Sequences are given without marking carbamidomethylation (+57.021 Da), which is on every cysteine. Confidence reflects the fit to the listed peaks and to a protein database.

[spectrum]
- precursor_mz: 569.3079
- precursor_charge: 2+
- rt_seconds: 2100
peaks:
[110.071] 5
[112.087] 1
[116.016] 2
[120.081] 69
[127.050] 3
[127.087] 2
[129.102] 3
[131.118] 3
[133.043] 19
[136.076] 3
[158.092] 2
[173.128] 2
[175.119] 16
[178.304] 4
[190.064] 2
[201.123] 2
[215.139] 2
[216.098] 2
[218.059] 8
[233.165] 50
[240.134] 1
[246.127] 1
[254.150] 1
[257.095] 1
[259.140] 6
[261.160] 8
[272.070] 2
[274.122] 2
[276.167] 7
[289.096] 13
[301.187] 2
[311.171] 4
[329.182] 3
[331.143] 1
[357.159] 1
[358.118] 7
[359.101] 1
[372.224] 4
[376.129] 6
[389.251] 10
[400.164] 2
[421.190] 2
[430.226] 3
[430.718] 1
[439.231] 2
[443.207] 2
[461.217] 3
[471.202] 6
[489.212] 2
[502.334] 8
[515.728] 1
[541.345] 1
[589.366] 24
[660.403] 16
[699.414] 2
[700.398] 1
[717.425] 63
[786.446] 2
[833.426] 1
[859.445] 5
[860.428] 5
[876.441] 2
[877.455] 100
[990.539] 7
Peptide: FLCGASIITR
Match confidence: very high
Elemental formula: C50H84N14O14S
Calculated monoisotopic mass: 1136.6012 Da
Error: +0.0 ppm
Matched intensity: 87%
Backbone bonds with an ion: 9 of 9
Precursor neutral mass: 1136.601 Da
Specificity: one end was not made by the enzyme
Order not shown by the fragments: none
Peaks accounted for:
imm(R-NH3): 112.087
imm(F): 120.081
imm(C(cam)): 133.043
y1-NH3: 158.092
internal SI-CO: 173.128
y1: 175.119
internal CG-CO: 190.064
internal SI: 201.123
internal IT: 215.139
internal GAS: 216.098
internal CG: 218.059
a2: 233.165
internal LC-CO: 246.127
y2-NH3: 259.140
b2: 261.160
internal LC: 274.122
y2: 276.167
internal CGA: 289.096
internal GASI: 329.182
internal LCG: 331.143
y3-NH3: 372.224
internal CGAS: 376.129
y3: 389.251
b3: 421.190
y8-H2O^2+: 430.226
y8-NH3^2+: 430.718
y8^2+: 439.231
y4: 502.334
y5: 589.366
y6: 660.403
y7-H2O: 699.414
y7-NH3: 700.398
y7: 717.425
y8-H2O: 859.445
y8-NH3: 860.428
y8: 877.455
y9: 990.539

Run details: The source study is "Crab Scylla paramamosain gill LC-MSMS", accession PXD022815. organism=Scylla paramamosain. The peptides result from digestion with trypsin. Fragmentation by HCD; spectra measured on Orbitrap Fusion Lumos.